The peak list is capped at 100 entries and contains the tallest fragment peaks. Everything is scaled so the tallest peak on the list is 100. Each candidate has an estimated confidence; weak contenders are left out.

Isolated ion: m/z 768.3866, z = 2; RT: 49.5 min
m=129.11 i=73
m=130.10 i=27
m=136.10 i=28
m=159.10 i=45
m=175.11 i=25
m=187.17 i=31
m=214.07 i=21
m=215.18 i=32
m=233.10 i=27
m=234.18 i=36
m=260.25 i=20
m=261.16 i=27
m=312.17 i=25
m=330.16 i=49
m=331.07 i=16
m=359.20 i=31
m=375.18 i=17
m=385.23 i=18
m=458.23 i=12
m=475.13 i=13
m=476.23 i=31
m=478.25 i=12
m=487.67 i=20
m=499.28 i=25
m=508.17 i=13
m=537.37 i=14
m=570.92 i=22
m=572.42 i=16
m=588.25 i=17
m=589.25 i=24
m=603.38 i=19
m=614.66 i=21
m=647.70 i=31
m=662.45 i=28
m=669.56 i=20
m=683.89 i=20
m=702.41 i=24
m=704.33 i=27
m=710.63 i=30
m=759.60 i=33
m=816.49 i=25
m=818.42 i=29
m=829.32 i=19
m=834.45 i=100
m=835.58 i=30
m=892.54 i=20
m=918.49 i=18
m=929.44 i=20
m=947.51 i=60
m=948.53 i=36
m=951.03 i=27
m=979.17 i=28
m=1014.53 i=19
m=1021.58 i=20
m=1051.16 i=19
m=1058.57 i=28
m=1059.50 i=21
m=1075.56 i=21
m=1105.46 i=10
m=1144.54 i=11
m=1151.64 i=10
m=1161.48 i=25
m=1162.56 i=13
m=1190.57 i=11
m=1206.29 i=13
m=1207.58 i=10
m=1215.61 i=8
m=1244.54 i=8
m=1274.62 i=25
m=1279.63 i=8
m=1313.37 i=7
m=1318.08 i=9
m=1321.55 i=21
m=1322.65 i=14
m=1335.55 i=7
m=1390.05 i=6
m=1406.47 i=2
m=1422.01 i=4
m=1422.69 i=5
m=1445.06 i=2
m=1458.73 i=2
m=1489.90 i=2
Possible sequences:
1) ITDMQLGDSVEISK: confident, 99%
Modified residues: none
Calculated mass: 1534.7549 Da
Precursor error: +2.5 ppm
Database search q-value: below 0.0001
Source protein: Transcriptional repressor NF-X1 (Nfx1, B1AY10)
Order taken from the database: G7-D8, S9-V10, E11-I12, S13-K14
Fragment annotation: y1-H2O (129.11) | a2 (187.17) | b2 (215.18) | y2 (234.18) | b3-H2O (312.17) | b3 (330.16) | y4 (476.23) | b5 (589.25) | y6 (662.45) | b6 (702.41) | precursor-H2O++ (759.60) | y8-H2O (816.49) | y8 (834.45) | y8 M+1 (835.58) | y9 (947.51) | y9 M+1 (948.53) | y10-NH3 (1058.57) | y10-NH3 M+1 (1059.50) | y10 (1075.56) | a12 (1274.62) | y12 (1321.55) | y12 M+1 (1322.65) | y13 (1422.69)

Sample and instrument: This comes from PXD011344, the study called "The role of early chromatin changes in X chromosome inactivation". The biological source of the sample is Mus musculus. Sample conditions: strain: TX1072 female embryonic stem cell line or derived clone; material: embryonic stem cell nuclear extract; extract: anti-FLAG immunoprecipitation, on-bead digest. enzyme=trypsin. Spectra were recorded on Orbitrap Fusion using HCD fragmentation. Fragment m/z values are accurate only to about 0.5.